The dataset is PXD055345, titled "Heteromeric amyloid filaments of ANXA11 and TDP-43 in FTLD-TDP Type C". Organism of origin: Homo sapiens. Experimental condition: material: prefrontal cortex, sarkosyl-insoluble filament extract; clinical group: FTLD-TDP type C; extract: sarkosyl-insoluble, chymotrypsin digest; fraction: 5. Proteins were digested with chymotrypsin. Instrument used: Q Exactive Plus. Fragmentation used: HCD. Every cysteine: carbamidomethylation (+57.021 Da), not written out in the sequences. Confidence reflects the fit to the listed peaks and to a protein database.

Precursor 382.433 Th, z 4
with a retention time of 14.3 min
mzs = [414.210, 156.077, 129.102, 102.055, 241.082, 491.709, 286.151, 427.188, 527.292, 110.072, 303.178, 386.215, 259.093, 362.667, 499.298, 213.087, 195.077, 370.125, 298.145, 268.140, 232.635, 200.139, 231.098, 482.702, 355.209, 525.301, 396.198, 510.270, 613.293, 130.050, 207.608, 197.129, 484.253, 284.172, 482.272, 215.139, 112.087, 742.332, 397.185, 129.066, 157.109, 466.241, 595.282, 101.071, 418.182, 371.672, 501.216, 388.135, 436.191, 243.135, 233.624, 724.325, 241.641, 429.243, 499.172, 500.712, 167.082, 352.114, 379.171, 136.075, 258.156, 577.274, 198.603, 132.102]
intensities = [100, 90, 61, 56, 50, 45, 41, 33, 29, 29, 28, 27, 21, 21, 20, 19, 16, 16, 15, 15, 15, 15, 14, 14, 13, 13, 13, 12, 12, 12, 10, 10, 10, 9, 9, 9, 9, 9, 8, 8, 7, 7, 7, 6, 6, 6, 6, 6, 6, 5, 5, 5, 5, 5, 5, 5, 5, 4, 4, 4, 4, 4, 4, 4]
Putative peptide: REQLEEEEEAKH (0.99)
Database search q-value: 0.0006
Protein: Myosin-9 (MYH9, P35579)
Residues: 1342-1353
Protein's organism: Homo sapiens
Measured neutral mass: 1525.703 Da
Peptide ends: one end was not made by the enzyme
Residues the ladder does not order: R1-E2
Assigned peaks:
ion	m/z
y1	156.077
y2	284.172
y3	355.209
y4	484.253
y5	613.293
y6	742.332
y6++	371.672
y7++	436.191
y8++	500.712
b2	286.151
b3	414.210
b3++	207.608
b4	527.292
y4-H2O	466.241
y4-H2O++	233.624
y5-H2O	595.282
y5-H2O++	298.145
y6-H2O	724.325
y6-H2O++	362.667
y7-H2O++	427.188
y8-H2O++	491.709
b2-H2O	268.140
b3-H2O	396.198
b3-NH3	397.185
b3-H2O++	198.603
b4-NH3	510.270
a2	258.156
a3	386.215
a4	499.298
int. AK	200.139
int. LE-CO	215.139
int. EE-CO	231.098
int. EE-H2O	241.082
int. LE	243.135
int. EE	259.093
int. EEE-H2O	370.125
int. EEE	388.135
int. LEEE	501.216
immonium Q	101.071
immonium E	102.055
immonium H	110.072
immonium R-NH3	112.087